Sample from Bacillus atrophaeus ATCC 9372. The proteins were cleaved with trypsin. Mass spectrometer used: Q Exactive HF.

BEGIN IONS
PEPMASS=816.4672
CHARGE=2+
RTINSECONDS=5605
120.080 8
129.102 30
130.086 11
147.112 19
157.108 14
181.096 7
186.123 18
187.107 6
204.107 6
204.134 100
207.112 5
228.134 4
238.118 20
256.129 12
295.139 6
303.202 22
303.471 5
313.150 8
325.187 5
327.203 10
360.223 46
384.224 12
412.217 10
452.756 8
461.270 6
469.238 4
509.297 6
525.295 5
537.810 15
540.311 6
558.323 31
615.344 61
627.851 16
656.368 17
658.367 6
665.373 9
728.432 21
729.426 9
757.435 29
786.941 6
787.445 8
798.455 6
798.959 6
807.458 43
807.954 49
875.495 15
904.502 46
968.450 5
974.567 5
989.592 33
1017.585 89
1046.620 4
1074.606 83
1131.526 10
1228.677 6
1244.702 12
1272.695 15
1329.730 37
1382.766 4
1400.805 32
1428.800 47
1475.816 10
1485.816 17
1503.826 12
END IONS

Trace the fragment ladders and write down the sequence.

The precursor's neutral mass is 1630.920 Da, given m/z 816.4672 and charge 2+.

y ladder, read from the C-terminal end, beginning with water plus a proton (19.018):
y1 147.112: +128.094 = K
y2 204.134: +57.022 = G
y3 303.202: +99.068 = V
y4 360.223: +57.021 = G
y5 461.270: +101.047 = T
y6 558.323: +97.053 = P
y7 615.344: +57.021 = G
y8 728.432: +113.088 = L/I
y9 875.495: +147.063 = F
y10 974.567: +99.072 = V
y? 1475.816: +501.249 = an unassigned stretch
Gap from the last y ion to MH+: 156.11 = R

In the b series, reading runs from the N-terminus and begins at a proton (1.007):
b? 658.367: +657.360 = an unassigned stretch
b? 757.435: +99.068 = V
b? 904.502: +147.067 = F
b? 1017.585: +113.083 = L/I
b? 1074.606: +57.021 = G
b? 1272.695: +198.089 = a mass that would fit P + T
b? 1329.730: +57.035 = G
b? 1428.800: +99.070 = V
b? 1485.816: +57.016 = G
Last b -> MH+ - H2O (whole peptide): 128.10 = K

Partial sequence: R<gap 501.249>VFLGPTGVGK. Leu and Ile weigh the same, so both are written L.

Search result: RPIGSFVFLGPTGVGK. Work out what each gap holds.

Gap 501.249 -> PIGSF (501.259)
Calculated mass 1630.920 Da; observed 1630.920 Da.

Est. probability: 0.99
Annotation:
* 120.080 = immonium F
* 129.102 = y1-H2O+
* 130.086 = y1-NH3+
* 147.112 = y1+
* 186.123 = y2-H2O+
* 187.107 = y2-NH3+
* 204.134 = y2+
* 238.118 = int(GPT-H2O)
* 256.129 = int(GPT)
* 303.202 = y3+
* 313.150 = int(GPTG)
* 360.223 = y4+
* 412.217 = int(PTGVG)
* 452.756 = b8++
* 461.270 = y5+
* 509.297 = b9++
* 537.810 = b10++
* 540.311 = y6-H2O+
* 558.323 = y6+
* 615.344 = y7+
* 627.851 = b12-H2O++
* 656.368 = b13-H2O++
* 658.367 = b6+
* 665.373 = b13++
* 728.432 = y8+
* 757.435 = b7+
* 807.458 = p-H2O++
* 807.954 = p-NH3++
* 875.495 = y9+
* 904.502 = b8+
* 974.567 = y10+
* 989.592 = a9+
* 1017.585 = b9+
* 1074.606 = b10+
* 1272.695 = b12+
* 1329.730 = b13+
* 1400.805 = a14+
* 1428.800 = b14+
* 1475.816 = y15+
* 1485.816 = b15+